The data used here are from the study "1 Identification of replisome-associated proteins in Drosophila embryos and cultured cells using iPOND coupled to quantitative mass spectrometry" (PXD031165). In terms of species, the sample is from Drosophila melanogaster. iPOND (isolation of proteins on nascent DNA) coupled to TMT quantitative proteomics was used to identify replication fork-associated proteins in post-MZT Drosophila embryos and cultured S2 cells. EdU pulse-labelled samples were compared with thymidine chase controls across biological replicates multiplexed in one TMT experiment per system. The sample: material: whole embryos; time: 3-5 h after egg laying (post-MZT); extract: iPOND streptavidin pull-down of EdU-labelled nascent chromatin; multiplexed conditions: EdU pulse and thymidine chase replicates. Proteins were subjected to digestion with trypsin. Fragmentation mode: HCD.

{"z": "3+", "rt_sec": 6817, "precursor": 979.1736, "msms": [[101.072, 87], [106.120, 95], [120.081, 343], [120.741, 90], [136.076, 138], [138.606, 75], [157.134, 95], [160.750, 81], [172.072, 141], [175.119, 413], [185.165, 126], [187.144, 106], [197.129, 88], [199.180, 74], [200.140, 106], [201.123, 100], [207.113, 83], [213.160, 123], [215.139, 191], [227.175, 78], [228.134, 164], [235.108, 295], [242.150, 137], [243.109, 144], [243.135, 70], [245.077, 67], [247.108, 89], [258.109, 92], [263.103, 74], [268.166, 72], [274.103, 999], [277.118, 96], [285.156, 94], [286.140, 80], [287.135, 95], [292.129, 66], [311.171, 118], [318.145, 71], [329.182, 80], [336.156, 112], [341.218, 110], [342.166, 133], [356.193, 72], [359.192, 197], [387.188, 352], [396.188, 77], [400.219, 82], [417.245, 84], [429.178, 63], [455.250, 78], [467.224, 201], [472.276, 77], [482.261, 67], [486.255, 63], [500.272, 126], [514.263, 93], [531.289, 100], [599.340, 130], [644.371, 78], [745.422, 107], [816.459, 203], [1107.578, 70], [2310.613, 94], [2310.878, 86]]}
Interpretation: TGDLIVIQLGNAIEDFEQYATLNIER
Conf.: 90%
Modified residues: none; Formula: C130H207N33O44; Precursor mass error: +0.5 ppm; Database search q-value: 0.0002; Protein match: Vitellogenin-2 (Yp2, P02844); Position in protein: 202-227; Taxon: Drosophila melanogaster; Neutral mass: 2934.499 Da; Residues the ladder does not order: T1-D3, I7-E17, Q18-Y19, I24-E25
Peak labels: 175.119 [y(1)] | 417.245 [y(3)] | 531.289 [y(4)] | 644.371 [y(5)] | 745.422 [y(6)] | 816.459 [y(7)] | 1107.578 [y(9)] | 274.103 [b(3)] | 387.188 [b(4)] | 500.272 [b(5)] | 599.340 [b(6)] | 287.135 [y(2)-NH3] | 400.219 [y(3)-NH3] | 514.263 [y(4)-NH3] | 482.261 [b(5)-H2O] | 359.192 [a(4)] | 472.276 [a(5)] | 172.072 [int(GN)] | 185.165 [int(IV-CO)] | 187.144 [int(TL-CO)] | 197.129 [int(TL-H2O)] | 199.180 [int(LI-CO)] | 200.140 [int(LN-CO)] | 207.113 [int(YA-CO)] | 213.160 [int(IV)] | 215.139 [int(TL)] | 227.175 [int(LI)] | 228.134 [int(LN)] | 235.108 [int(YA)] | 242.150 [int(IQ)] | 243.109 [int(GNA)] | 243.135 [int(IE)] | 245.077 [int(ED)] | 258.109 [int(EQ)] | 263.103 [int(DF)] | 277.118 [int(FE)] | 285.156 [int(LGN)] | 286.140 [int(GDL)] | 292.129 [int(QY)] | 311.171 [int(TLN-H2O)] | 318.145 [int(YAT-H2O)] | 329.182 [int(TLN)] | 336.156 [int(YAT)] | 341.218 [int(VIQ)] | 356.193 [int(LGNA)] | 101.072 [imm Q] | 120.081 [imm F] | 136.076 [imm Y]